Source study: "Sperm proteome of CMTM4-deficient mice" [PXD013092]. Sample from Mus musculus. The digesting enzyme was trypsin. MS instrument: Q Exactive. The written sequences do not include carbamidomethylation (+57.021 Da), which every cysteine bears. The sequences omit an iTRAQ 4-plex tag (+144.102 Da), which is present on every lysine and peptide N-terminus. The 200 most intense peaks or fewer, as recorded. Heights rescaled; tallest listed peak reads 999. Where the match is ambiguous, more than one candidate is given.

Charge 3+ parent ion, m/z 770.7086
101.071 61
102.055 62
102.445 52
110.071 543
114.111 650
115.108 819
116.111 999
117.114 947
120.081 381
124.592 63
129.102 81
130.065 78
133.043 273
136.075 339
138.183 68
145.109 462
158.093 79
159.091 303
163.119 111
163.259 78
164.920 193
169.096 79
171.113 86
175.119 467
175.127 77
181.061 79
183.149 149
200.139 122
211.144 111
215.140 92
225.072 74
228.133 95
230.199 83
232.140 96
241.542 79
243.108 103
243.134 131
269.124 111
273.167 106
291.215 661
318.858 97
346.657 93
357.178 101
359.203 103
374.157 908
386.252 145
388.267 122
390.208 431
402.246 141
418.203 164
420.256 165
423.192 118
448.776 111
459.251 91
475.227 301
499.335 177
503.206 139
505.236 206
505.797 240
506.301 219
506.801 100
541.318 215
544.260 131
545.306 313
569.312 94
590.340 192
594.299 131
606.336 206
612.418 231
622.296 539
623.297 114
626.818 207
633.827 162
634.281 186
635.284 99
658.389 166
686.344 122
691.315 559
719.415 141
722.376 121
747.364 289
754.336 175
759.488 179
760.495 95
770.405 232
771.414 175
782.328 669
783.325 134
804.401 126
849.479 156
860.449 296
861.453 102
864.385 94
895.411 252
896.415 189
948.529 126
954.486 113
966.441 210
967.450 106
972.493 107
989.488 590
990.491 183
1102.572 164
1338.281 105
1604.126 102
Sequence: ASDGFCIAQNIELIEDSQR, 0.99
Mods: only the fixed ones; Formula: C94[13C]3H156N27[15N]O35S; Theoretical neutral mass: 2309.1080 Da; Precursor mass error: -1.7 ppm; Bond coverage: 14 of 18; Measured neutral mass: 2309.104 Da
Assignments: tag reporter (116.111), tag reporter (117.114), tag reporter (115.108), b6 (782.328), tag reporter (114.111), y8 (989.488), b5 (622.296), y1 (175.119), intact tag (145.109), y3 (390.208), imm F (120.081), b4 (475.227), y7 (860.449), y6 (747.364), imm C(cam) (133.043), b7 (895.411), b8 (966.441), y4 (505.236), b7 isotope (896.415), y5 (634.281), y8 isotope (990.491), a6 (754.336), y9 (1102.572), b3 (418.203), b6 isotope (783.325), a5 (594.299), b5 isotope (623.297), b8 isotope (967.450), y7 isotope (861.453), NIE internal (357.178), y5 isotope (635.284), y1-NH3 (158.093), imm E (102.055), imm Q (101.071)